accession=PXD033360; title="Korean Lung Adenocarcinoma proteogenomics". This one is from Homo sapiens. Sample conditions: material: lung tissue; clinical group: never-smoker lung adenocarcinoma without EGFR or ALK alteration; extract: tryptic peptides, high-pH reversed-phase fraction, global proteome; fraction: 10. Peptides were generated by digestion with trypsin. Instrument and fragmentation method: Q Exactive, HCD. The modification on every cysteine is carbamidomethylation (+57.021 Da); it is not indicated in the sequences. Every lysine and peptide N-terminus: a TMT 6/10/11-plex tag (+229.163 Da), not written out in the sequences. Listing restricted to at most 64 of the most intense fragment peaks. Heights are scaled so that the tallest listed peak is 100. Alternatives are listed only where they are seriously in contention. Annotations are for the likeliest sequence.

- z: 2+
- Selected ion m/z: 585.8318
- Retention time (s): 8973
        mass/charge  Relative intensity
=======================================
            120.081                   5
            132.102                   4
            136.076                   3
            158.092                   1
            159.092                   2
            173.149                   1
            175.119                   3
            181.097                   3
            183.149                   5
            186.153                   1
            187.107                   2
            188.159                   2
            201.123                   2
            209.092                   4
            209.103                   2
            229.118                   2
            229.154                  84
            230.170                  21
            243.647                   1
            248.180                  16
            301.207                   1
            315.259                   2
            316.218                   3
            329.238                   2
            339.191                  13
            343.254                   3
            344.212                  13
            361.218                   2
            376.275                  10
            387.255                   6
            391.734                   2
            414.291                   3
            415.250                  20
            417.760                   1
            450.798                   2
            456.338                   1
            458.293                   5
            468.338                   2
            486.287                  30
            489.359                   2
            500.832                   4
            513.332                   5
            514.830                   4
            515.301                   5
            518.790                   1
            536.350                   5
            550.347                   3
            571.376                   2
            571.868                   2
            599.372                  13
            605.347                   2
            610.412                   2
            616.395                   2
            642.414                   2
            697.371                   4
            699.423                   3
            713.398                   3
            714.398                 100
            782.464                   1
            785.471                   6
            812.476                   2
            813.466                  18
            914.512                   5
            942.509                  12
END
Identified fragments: y1 +I 132.102, y2 +P 229.154, b1 +N 344.212, b2 +A 415.250, b3 +A 486.287, b4 +L 599.372, b5 +D 714.398, b6 +V 813.466, b7 +E 942.509, b5-NH3 697.371, a1 316.218, a2 387.255, a3 458.293, a4 571.376, a6 785.471, a7 914.512, int. LD-CO 201.123, int. LD 229.118, whole tag 230.170
Interpretation: NAALDVEPI (confidence 99%)
Calculated monoisotopic mass: 1169.6495 Da
Backbone bonds with an ion: 8 of 8
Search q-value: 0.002
Protein match: Striatin-4 (STRN4, Q9NRL3)
Taxon: Homo sapiens
Peptide ends: one end was not made by the enzyme
Order not shown by the fragments: none